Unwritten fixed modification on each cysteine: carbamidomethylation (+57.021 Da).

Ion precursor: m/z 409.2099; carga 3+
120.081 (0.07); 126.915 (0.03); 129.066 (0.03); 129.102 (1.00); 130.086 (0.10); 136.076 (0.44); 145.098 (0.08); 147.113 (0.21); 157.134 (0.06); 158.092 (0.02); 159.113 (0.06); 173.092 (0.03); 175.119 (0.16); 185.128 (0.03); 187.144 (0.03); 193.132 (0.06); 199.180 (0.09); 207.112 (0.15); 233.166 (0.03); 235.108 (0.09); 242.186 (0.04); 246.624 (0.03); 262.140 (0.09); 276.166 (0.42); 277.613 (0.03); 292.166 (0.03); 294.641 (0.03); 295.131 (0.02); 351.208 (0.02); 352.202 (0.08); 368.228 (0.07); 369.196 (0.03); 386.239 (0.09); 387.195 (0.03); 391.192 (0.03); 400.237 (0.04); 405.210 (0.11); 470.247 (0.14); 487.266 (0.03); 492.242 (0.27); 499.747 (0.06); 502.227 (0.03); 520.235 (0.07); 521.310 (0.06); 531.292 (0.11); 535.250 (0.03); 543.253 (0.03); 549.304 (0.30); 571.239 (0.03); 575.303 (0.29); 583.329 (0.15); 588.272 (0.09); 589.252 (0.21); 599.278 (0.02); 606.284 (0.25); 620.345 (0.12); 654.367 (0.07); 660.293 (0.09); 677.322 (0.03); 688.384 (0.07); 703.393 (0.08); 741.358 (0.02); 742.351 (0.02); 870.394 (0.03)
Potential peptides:
1. KLGSYANSETR | high
Modifications: none; Precursor mass error: -1.6 ppm; Matched intensity: 49%; Protein: protein disulfide-isomerase (creld2, A0A2B4RKS1); Residues whose order the peaks leave open: K1-L2, G3-S4
Peak assignments:
- y1, 175.119
- y2, 276.166
- y3, 405.210
- y4, 492.242
- y4++, 246.624
- y5, 606.284
- y6, 677.322
- b2, 242.186
- b4, 386.239
- b5, 549.304
- b6, 620.345
- y1-NH3, 158.092
- y3-H2O, 387.195
- y5-H2O, 588.272
- y5-NH3, 589.252
- y5-H2O++, 294.641
- y5-NH3++, 295.131
- y6-NH3, 660.293
- b4-H2O, 368.228
- b5-H2O, 531.292
- a5, 521.310
- YA-CO internal, 207.112
- YA internal, 235.108
- immonium Y, 136.076

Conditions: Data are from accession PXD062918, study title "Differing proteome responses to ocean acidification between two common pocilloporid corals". Organism(s): Stylophora pistillata. The enzyme used for digestion was trypsin. Spectra were acquired by HCD fragmentation.